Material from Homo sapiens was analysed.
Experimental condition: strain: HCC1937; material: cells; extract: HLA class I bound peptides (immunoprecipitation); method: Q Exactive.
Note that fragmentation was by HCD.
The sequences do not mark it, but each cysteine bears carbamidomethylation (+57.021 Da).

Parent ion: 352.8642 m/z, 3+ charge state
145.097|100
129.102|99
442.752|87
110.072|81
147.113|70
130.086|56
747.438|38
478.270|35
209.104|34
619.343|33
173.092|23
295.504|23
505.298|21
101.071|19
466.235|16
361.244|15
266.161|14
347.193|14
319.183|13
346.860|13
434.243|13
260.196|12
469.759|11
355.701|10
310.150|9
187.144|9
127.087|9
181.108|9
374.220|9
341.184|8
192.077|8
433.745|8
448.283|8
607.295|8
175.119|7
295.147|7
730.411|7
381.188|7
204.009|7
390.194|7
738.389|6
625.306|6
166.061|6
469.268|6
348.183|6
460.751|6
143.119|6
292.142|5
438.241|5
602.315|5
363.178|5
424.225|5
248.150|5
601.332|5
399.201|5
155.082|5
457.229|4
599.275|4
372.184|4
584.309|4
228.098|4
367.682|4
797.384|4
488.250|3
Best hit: TAHKNGSTLK
Conf.: very strong, 99%
Lower-ranked matches: none close
Mods: none
Theoretical neutral mass: 1055.5724 Da
Mass error: -1.5 ppm
Matched intensity: 82%
Cleavages seen: 9 of 9
Source protein: Fumarate hydratase, mitochondrial (FH, P07954)
Location: 474-483
Precursor neutral mass: 1055.571 Da
Order not shown by the fragments: none
Fragment ions: imm H 110.072; y1-H2O 129.102; y1-NH3 130.086; a2 145.097; y1 147.113; b2-H2O 155.082; b2 173.092; int(AH-CO) 181.108; int(AH) 209.104; y2 260.196; int(HK) 266.161; b3-H2O 292.142; y8^3+ 295.504; b3 310.150; y9^3+ 319.183; precursor-H2O^3+ 346.860; precursor-NH3^3+ 347.193; y3 361.244; y7^2+ 374.220; b8-H2O^2+ 390.194; b8^2+ 399.201; y8-H2O^2+ 433.745; y8-NH3^2+ 434.243; b4 438.241; y8^2+ 442.752; y4 448.283; y9-H2O^2+ 469.268; y9-NH3^2+ 469.759; y9^2+ 478.270; y5 505.298; y6-H2O 601.332; y6-NH3 602.315; y6 619.343; y7-NH3 730.411; y7 747.438; b8 797.384